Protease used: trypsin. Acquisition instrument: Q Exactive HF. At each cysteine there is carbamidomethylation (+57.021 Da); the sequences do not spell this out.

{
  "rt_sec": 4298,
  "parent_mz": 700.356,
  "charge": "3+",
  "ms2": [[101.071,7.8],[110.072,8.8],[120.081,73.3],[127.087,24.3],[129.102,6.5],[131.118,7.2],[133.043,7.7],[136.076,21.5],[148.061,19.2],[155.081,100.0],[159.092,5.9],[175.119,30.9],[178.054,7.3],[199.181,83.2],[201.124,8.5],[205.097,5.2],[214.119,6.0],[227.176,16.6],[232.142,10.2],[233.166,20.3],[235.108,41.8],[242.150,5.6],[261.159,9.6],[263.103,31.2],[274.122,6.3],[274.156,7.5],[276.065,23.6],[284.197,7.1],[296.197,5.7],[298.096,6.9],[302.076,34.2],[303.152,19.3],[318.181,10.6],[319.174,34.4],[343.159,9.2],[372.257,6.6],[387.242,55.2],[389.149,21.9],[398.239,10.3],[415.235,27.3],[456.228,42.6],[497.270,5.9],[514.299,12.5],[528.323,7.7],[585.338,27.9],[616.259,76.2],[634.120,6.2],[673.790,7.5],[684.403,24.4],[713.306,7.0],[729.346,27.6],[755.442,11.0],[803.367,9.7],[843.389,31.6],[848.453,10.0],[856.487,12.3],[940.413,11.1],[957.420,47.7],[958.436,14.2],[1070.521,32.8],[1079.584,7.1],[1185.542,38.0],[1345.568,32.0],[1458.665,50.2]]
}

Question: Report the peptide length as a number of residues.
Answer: It has 18 residues.

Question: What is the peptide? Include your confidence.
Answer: ILPGFILCDLNNLCHSGR (confident, 99%)

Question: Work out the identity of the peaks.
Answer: 175.119 = y1, 232.142 = y2, 319.174 = y3, 456.228 = y4, 616.259 = y5, 729.346 = y6, 843.389 = y7, 957.420 = y8, 1070.521 = y9, 1185.542 = y10, 1345.568 = y11, 1458.665 = y12, 227.176 = b2, 528.323 = b5, 940.413 = y8-NH3, 199.181 = a2, 127.087 = int PG-CO, 155.081 = int PG, 205.097 = int GF, 233.166 = int FI-CO, 261.159 = int FI, 274.122 = int LC, 276.065 = int CD, 298.096 = int CH, 318.181 = int GFI, 343.159 = int DLN, 389.149 = int LCD, 415.235 = int LPGF, 110.072 = immonium H, 120.081 = immonium F, 133.043 = immonium C(cam)

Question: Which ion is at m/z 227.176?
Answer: The signal at m/z 227.176 is annotated b2: the first 2 residues (IL), charge 1+.